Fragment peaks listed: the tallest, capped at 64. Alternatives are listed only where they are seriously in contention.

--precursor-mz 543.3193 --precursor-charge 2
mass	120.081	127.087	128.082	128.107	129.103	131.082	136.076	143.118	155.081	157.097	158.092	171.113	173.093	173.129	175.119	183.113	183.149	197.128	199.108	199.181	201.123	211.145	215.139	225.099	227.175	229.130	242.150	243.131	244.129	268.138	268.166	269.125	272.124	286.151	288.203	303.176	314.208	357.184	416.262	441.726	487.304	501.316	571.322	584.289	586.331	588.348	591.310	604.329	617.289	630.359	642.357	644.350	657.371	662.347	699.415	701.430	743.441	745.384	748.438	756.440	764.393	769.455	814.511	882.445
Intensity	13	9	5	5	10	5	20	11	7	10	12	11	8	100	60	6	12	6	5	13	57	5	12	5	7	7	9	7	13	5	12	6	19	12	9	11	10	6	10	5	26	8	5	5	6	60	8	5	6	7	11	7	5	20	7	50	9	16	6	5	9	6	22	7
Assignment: KDVLEGRLR, probability 90%
Modified residues: none; Chemical formula: C46H84N16O14; Bonds covered: 7 of 8; From protein: Tyrosine-protein phosphatase non-receptor type 14 (PTPN14, Q15678); Location: 124-132; Taxon: Homo sapiens; Observed mass: 1084.624 Da; Order not fixed by the main ion series: K1-D2
Annotated peaks: 175.119 y1; 288.203 y2; 501.316 y4; 630.359 y5; 743.441 y6; 244.129 b2; 642.357 b6; 158.092 y1-NH3

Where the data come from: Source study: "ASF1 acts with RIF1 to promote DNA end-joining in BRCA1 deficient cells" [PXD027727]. The biological material was derived from Homo sapiens. Sample details: strain: HEK293T; material: cells; genotype: overexpression of SFB-tagged ASF1B; treatment: bait: SFB-ASF1B; extract: tandem affinity purification. Digestion of the proteins employed trypsin. Instrument used: Q Exactive HF. Fragmentation used: HCD.